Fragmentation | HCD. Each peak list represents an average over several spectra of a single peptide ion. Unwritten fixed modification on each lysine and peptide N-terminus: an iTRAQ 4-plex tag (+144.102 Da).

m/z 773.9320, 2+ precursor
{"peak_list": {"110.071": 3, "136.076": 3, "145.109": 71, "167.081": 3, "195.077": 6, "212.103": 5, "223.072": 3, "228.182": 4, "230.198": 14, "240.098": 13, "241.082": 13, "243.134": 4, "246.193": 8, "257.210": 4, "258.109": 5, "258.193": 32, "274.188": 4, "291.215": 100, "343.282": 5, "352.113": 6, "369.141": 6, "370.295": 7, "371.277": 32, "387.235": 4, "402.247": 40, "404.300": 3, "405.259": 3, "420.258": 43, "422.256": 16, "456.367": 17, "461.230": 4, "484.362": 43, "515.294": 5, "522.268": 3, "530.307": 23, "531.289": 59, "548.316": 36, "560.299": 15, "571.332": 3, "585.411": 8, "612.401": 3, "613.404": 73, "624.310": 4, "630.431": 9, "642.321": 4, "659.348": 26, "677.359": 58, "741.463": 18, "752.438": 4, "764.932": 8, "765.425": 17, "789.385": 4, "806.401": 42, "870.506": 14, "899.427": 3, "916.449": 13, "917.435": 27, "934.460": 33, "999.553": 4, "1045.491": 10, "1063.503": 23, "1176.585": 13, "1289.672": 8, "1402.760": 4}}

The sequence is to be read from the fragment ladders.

The precursor appears at m/z 773.9320 with charge 2+; its neutral mass is 1545.849 Da.

The y ladder begins at 19.018 (water plus a proton) and is read from the C-terminus:
y1 291.215: +272.197 = K(+144.10)
y2 420.258: +129.043 = E
y3 548.316: +128.058 = Q
y4 677.359: +129.043 = E
y5 806.401: +129.042 = E
y6 934.460: +128.059 = Q
y7 1063.503: +129.043 = E
y8 1176.585: +113.082 = L/I
y9 1289.672: +113.087 = L/I
From the last y ion up to MH+: 257.18 = L/I with the terminal +144.10

b ladder (N-terminus first), start = proton (1.007):
b1 258.193: +257.186 = L/I with the terminal +144.10
b2 371.277: +113.084 = L/I
b3 484.362: +113.085 = L/I
b4 613.404: +129.042 = E
b5 741.463: +128.059 = Q
b6 870.506: +129.043 = E
b7 999.553: +129.047 = E
From the last b ion to the whole peptide (MH+, less water): 529.29 = a stretch of undetermined residues

Match: IILEQEEQEK, calculated mass 1545.849 Da. Caveat: nothing in these steps tells L from I.

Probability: 0.99
Fragment matches:
ion	m/z
whole tag	145.109
a1	230.198
int(EQ-18)	240.098
int(LE)	243.134
int(EQ)	258.109
b1	258.193
y1-17	274.188
y1	291.215
a2	343.282
b2	371.277
y2-18	402.247
y2	420.258
a3	456.367
b3	484.362
y3-18	530.307
y3-17	531.289
y3	548.316
a4	585.411
b4	613.404
y4-18	659.348
y4	677.359
b5	741.463
prec-18^2	764.932
prec-17^2	765.425
y5	806.401
b6	870.506
y6-18	916.449
y6-17	917.435
y6	934.460
b7	999.553
y7-18	1045.491
y7	1063.503
y8	1176.585
y9	1289.672